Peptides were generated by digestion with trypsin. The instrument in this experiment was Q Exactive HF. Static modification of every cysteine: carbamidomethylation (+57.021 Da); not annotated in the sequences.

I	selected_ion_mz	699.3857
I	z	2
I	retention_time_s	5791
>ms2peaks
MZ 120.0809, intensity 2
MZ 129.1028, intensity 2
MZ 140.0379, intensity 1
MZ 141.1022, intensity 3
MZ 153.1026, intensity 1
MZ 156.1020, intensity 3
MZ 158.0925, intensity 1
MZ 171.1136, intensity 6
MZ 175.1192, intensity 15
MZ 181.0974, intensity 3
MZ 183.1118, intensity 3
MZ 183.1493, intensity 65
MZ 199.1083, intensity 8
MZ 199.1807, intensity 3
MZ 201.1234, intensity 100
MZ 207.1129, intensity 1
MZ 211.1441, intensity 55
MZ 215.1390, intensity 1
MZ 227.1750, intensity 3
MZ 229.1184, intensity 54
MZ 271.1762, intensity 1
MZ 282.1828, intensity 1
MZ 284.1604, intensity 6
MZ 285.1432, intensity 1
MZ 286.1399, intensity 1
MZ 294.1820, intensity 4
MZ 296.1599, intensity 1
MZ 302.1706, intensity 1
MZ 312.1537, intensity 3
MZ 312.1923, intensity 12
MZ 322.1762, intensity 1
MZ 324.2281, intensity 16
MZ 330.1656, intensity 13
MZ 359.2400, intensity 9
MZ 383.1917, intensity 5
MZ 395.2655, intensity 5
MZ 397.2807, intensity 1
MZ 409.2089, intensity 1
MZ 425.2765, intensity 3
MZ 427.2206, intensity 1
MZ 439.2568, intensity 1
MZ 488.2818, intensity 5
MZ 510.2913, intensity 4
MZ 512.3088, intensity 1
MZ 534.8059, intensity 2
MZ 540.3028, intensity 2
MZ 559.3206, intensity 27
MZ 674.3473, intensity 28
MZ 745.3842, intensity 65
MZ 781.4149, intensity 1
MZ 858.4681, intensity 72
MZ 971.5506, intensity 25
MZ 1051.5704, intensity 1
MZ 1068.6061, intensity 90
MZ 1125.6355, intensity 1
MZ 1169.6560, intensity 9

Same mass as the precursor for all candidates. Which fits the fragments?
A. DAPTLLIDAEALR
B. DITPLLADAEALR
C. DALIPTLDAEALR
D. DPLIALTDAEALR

DITPLLADAEALR, option B.

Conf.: very high, 99%
Peaks accounted for:
158.0925: y1-NH3
171.1136: int TP-CO
175.1192: y1
181.0974: int TP-H2O
183.1493: int PL-CO
199.1083: int TP
199.1807: int LL-CO
201.1234: a2
211.1441: int PL
215.1390: int IT
227.1750: int LL
229.1184: b2
271.1762: y2-NH3
294.1820: int ITP-H2O
302.1706: a3
312.1537: b3-H2O
312.1923: int ITP
324.2281: int PLL
330.1656: b3
359.2400: y3
395.2655: int PLLA
409.2089: b4-H2O
425.2765: int ITPL
427.2206: b4
488.2818: y4
510.2913: int PLLAD
512.3088: a5
534.8059: y10++
540.3028: b5
559.3206: y5
674.3473: y6
745.3842: y7
858.4681: y8
971.5506: y9
1051.5704: y10-NH3
1068.6061: y10
1169.6560: y11